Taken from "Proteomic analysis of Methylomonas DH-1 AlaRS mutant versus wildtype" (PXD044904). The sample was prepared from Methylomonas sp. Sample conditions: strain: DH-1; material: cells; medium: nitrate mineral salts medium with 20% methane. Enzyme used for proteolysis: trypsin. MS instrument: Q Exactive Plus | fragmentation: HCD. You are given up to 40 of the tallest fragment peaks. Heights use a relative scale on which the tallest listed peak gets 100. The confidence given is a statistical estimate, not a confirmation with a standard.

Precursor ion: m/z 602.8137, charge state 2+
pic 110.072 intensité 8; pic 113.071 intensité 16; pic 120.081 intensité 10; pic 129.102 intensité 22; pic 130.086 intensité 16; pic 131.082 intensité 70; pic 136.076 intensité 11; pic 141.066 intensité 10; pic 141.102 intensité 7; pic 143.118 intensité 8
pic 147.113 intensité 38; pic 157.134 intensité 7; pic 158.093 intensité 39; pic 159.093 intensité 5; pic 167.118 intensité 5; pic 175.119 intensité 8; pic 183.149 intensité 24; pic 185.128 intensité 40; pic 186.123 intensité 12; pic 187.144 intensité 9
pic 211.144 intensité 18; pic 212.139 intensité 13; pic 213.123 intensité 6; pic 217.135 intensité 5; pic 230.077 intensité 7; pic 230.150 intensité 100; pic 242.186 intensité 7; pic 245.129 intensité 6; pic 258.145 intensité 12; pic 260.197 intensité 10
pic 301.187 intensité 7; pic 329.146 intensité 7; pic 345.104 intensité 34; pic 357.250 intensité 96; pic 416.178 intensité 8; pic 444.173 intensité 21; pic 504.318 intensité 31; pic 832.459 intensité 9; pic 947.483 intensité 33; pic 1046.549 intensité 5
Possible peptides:
1. (+57.02)-TVDNDVFPIK (prob. 85%)
Molecular formula: C54H85N13O18
Theoretical neutral mass: 1203.6136 Da
Precursor mass error: -0.6 ppm
Cleavages seen: 7 of 9
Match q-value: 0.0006
Order not shown by the fragments: N4-V6
Peak assignments:
120.081 → Imm-F
129.102 → y1-H2O
130.086 → y1-NH3
131.082 → a1
147.113 → y1
183.149 → internal-PI-CO
211.144 → internal-PI
217.135 → internal-FP-CO
230.077 → internal-DN
230.150 → a2
242.186 → y2-H2O
245.129 → internal-FP
258.145 → b2
260.197 → y2
329.146 → internal-VDN
345.104 → internal-DND
357.250 → y3
444.173 → internal-VDND
504.318 → y4
832.459 → y7
947.483 → y8
1046.549 → y9